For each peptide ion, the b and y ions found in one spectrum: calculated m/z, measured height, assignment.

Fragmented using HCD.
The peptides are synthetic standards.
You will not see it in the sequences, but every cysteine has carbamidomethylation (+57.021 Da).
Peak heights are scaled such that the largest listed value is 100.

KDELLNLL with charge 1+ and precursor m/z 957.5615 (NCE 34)
132.102 (1%) <y1>
244.129 (56%) <b2>
245.186 (5%) <y2>
359.229 (3%) <y3>
373.172 (28%) <b3>
472.313 (1%) <y4>
486.256 (61%) <b4>
585.397 (1%) <y5>
599.340 (100%) <b5>
713.383 (34%) <b6>
826.467 (40%) <b7>

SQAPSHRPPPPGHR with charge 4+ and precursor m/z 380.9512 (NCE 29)
175.119 (29%) <y1>
216.098 (36%) <b2>
287.135 (5%) <b3>
330.682 (5%) <y6++>
350.862 (7%) <y9+++>
369.199 (24%) <y3>
412.223 (48%) <y11+++>
431.220 (8%) <b8++>
435.902 (9%) <y12+++>
457.259 (5%) <y8++>
466.252 (96%) <y4>
525.789 (26%) <y9++>
563.305 (19%) <y5>
569.305 (100%) <y10++>
617.831 (32%) <y11++>
660.358 (8%) <y6>
757.410 (9%) <y7>

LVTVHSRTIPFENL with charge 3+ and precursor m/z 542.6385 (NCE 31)
132.102 (46%) <y1>
213.160 (35%) <b2>
246.145 (30%) <y2>
314.207 (20%) <b3>
397.238 (3%) <b7++>
413.276 (3%) <b4>
447.761 (41%) <b8++>
504.303 (100%) <b9++>
550.335 (9%) <b5>
552.830 (48%) <b10++>
607.320 (3%) <y10++>
619.309 (6%) <y5>
626.364 (67%) <b11++>
637.367 (3%) <b6>
690.885 (68%) <b12++>
747.907 (35%) <b13++>
894.516 (11%) <b8>
1007.600 (63%) <b9>
1380.763 (2%) <b12>

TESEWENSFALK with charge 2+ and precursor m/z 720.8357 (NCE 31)
147.113 (18%) <y1>
231.098 (100%) <b2>
260.197 (15%) <y2>
318.130 (20%) <b3>
331.234 (20%) <y3>
447.172 (8%) <b4>
478.302 (14%) <y4>
497.753 (4%) <y8++>
565.334 (17%) <y5>
633.251 (3%) <b5>
679.377 (26%) <y6>
762.294 (1%) <b6>
808.420 (35%) <y7>
876.337 (1%) <b7>
963.369 (1%) <b8>
994.499 (39%) <y8>
1123.542 (9%) <y9>
1210.574 (39%) <y10>
1339.616 (1%) <y11>

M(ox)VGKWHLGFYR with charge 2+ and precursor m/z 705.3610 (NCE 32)
175.119 (19%) <y1>
247.111 (26%) <b2>
304.133 (16%) <b3>
338.182 (8%) <y2>
396.711 (9%) <y6++>
432.228 (7%) <b4>
485.251 (6%) <y3>
489.751 (9%) <y7++>
542.272 (57%) <y4>
553.798 (9%) <y8++>
582.309 (42%) <y9++>
618.305 (11%) <b10++>
618.307 (11%) <b5>
631.843 (16%) <y10++>
655.356 (54%) <y5>
755.366 (4%) <b6>
792.415 (100%) <y6>
868.450 (4%) <b7>
925.471 (1%) <b8>
978.494 (99%) <y7>
1106.589 (13%) <y8>
1163.611 (47%) <y9>
1262.679 (5%) <y10>

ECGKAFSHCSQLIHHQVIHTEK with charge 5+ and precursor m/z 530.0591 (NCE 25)
147.113 (38%) <y1>
257.635 (25%) <y4++>
290.081 (27%) <b2>
331.182 (13%) <y8+++>
376.868 (36%) <y9+++>
377.203 (58%) <y3>
459.200 (13%) <b8++>
496.270 (84%) <y8++>
514.262 (100%) <y4>
552.585 (15%) <b14+++>
564.799 (97%) <y9++>
577.298 (90%) <y14+++>
582.732 (15%) <b10++>
622.985 (24%) <y15+++>
640.958 (30%) <b16+++>
646.761 (20%) <b11++>
651.995 (15%) <y16+++>
673.981 (47%) <b17+++>
703.303 (22%) <b12++>
711.675 (13%) <b18+++>